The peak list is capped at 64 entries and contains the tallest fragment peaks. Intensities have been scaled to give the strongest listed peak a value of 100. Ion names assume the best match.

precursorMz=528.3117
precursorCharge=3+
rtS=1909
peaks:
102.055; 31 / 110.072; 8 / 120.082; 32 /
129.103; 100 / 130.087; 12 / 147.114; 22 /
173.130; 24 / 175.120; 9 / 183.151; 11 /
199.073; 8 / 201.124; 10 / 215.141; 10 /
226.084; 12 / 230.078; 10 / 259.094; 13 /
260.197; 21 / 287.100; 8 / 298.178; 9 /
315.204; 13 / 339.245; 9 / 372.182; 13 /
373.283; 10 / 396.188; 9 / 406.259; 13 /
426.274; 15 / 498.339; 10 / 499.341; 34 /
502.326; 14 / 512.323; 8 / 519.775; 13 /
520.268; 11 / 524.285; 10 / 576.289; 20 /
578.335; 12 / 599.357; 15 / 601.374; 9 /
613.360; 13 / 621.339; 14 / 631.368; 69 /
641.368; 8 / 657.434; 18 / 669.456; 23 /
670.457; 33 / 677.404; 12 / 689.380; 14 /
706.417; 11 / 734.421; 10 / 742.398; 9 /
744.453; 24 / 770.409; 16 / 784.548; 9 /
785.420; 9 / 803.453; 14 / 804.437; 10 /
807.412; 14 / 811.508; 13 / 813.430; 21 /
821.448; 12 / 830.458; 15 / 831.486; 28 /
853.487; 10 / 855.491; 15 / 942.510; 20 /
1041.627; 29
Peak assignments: 102.055 (a1); 129.103 (y1-H2O); 130.087 (y1-NH3); 147.114 (y1); 226.084 (b2-H2O); 260.197 (y2); 298.178 (int(PLS)); 373.283 (y3); 396.188 (b4-H2O); 426.274 (int(KPLS)); 502.326 (y4); 524.285 (b5-H2O); 613.360 (y5-H2O); 621.339 (b6-H2O); 631.368 (y5); 734.421 (b7-H2O); 744.453 (y6); 821.448 (b8-H2O); 831.486 (y7); 1041.627 (y9)
Match: ENGLKPLSIEEILK (99%)
PTMs: none
Elemental formula: C71H123N17O23
Theoretical neutral mass: 1581.8978 Da
Matched intensity: 43%
Bond coverage: 8 of 13
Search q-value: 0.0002
Observed mass: 1581.913 Da
Likely co-fragmented peptide: LRLEEEFGGEVEKVPVKR, 4+, precursor 529.30. Ions: 175.120 (y1); 499.341 (y4); 512.323 (b4); 641.368 (b5); 770.409 (b6)

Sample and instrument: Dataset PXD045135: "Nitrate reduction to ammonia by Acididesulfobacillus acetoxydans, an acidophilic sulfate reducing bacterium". The sample material stems from Acididesulfobacillus acetoxydans. Recorded for this sample: strain: DSM 29876; material: cells; medium: anoxic basal medium with glycerol and yeast extract; time: mid-exponential phase; treatment: nitrate as electron acceptor (20 mM nitrate). The digest was prepared with trypsin. Which instrument and fragmentation? Orbitrap Exploris 480 and HCD.